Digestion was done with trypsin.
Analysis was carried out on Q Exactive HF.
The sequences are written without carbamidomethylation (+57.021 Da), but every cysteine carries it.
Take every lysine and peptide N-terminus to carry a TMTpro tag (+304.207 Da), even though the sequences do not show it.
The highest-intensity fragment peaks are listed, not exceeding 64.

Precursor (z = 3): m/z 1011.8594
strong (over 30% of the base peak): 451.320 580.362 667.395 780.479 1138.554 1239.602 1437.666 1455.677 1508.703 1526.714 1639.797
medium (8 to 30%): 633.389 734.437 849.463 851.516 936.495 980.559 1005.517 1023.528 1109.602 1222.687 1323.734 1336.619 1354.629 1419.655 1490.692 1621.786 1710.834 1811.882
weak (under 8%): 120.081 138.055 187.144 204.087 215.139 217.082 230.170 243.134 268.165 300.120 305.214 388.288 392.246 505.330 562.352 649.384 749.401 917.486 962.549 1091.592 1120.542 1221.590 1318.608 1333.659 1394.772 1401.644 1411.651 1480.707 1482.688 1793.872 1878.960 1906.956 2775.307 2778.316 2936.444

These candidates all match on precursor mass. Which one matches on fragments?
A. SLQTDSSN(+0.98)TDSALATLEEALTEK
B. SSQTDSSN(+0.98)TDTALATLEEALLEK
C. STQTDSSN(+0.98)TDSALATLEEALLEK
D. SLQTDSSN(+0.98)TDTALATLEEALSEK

D, which is SLQTDSSN(+0.98)TDTALATLEEALSEK.

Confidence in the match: very strong
Assignments: 451.320 y1, 580.362 y2, 667.395 y3, 780.479 y4, 851.516 y5, 980.559 y6, 1109.602 y7, 1222.687 y8, 1323.734 y9, 1394.772 y10, 392.246 b1, 505.330 b2, 633.389 b3, 734.437 b4, 849.463 b5, 936.495 b6, 1023.528 b7, 1138.554 b8, 1239.602 b9, 1354.629 b10, 1455.677 b11, 1526.714 b12, 1639.797 b13, 1710.834 b14, 1811.882 b15, 562.352 y2-H2O, 649.384 y3-H2O, 962.549 y6-H2O, 1091.592 y7-H2O, 1005.517 b7-H2O, 1120.542 b8-H2O, 1221.590 b9-H2O, 1336.619 b10-H2O, 1437.666 b11-H2O, 1508.703 b12-H2O, 1621.786 b13-H2O, 1793.872 b15-H2O, 1906.956 b16-H2O, 187.144 internal TL-CO, 215.139 internal TL, 217.082 internal TD, 243.134 internal LE, 305.214 tag ion